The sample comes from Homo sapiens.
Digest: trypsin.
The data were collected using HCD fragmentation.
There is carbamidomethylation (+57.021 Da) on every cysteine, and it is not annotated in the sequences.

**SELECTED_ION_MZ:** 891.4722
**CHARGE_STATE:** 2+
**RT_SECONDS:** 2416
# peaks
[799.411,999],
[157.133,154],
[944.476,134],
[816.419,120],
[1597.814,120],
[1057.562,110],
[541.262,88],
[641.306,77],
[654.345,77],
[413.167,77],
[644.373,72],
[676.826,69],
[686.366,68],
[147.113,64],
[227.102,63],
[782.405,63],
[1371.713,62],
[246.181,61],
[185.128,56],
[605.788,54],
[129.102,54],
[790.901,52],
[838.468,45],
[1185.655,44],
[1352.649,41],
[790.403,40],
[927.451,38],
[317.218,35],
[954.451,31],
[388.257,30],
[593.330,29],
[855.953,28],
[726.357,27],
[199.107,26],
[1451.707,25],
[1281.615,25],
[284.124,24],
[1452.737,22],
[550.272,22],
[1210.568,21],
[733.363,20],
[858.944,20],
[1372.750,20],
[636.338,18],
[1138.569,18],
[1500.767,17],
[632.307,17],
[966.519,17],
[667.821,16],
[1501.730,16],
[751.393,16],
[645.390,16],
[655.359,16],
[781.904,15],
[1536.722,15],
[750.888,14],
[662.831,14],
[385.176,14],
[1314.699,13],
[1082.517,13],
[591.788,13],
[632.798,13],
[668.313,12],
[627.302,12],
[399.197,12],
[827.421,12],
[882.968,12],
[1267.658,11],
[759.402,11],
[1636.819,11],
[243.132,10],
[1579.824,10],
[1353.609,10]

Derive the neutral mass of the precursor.
1780.930 Da, i.e. (m/z − 1.00728) × 2.

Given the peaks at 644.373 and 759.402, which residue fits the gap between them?
The gap equals 115.029 and corresponds to aspartate (D), which has a residue mass of 115.027.

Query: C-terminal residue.
Lysine, symbol K.

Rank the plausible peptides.
AIPEGEKIQGDGAQAAVK
Confidence: firm

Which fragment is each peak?
799.411 y16^2+
157.133 a2
944.476 y10
816.419 y9
1597.814 y16
1057.562 y11
541.262 internal PEGEK
654.345 internal PEGEKI
413.167 internal PEGE
644.373 y7
686.366 y14^2+
147.113 y1
227.102 internal PE
1371.713 y14
246.181 y2
185.128 b2
129.102 y1-H2O
790.901 y16-NH3^2+
838.468 b8
1185.655 y12
790.403 y16-H2O^2+
927.451 y10-NH3
317.218 y3
388.257 y4
593.330 y12^2+
855.953 y17^2+
199.107 internal PE-CO
284.124 internal PEG
733.363 b15^2+
1138.569 b11
1500.767 y15
966.519 b9
751.393 y15^2+ isotope
750.888 y15^2+
1314.699 y13
882.968 precursor-NH3^2+
759.402 y8

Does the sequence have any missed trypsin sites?
The chain stayed uncut after K7, which makes 1.

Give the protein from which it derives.
Calcium/calmodulin-dependent protein kinase type IV (CAMK4, Q16566), residues 371 to 388.

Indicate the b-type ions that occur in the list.
b2, b8, b9, b11 and b15.

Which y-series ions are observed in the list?
y1, y2, y3, y4, y7, y8, y9, y10, y11, y12, y13, y14, y15, y16 and y17.